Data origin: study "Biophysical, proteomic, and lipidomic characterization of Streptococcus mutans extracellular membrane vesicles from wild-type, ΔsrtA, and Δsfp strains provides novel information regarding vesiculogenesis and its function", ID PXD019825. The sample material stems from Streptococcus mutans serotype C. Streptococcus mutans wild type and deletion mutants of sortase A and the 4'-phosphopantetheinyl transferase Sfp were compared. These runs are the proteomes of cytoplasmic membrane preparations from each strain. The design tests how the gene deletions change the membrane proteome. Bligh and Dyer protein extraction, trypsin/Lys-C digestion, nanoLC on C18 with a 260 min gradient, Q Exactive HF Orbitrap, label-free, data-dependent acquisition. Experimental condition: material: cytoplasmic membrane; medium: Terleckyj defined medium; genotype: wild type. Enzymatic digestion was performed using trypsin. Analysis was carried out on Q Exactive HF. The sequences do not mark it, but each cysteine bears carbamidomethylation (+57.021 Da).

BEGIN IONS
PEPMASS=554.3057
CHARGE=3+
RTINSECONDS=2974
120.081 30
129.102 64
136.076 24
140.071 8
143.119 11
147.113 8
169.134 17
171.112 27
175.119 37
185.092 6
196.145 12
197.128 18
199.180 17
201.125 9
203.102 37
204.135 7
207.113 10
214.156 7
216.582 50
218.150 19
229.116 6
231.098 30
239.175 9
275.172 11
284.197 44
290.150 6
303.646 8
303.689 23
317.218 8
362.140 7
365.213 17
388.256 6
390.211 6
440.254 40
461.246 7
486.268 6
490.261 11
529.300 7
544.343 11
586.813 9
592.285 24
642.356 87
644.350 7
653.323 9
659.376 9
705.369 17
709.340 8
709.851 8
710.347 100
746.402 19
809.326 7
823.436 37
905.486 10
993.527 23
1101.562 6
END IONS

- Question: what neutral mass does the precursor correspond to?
  Mass (neutral) 1659.895 Da, computed as (m/z − 1.00728) × 3.

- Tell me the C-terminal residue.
  Lysine, K.

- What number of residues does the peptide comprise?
  17 residues in total.

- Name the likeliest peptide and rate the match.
  1. TEMLKGIAASDGVAVAK [fairly confident, 90%]

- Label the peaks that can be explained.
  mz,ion
129.102,y1-H2O
147.113,y1
201.125,y2-NH3
203.102,a2
218.150,y2
231.098,b2
317.218,y3
362.140,b3
388.256,y4
544.343,y6
642.356,y7-NH3
659.376,y7
746.402,y8
Likely interfering peptide: MHNEEVSMLMATNR (3+), giving y1 175.119, y3 390.211, y4 461.246, y5 592.285, y6 705.369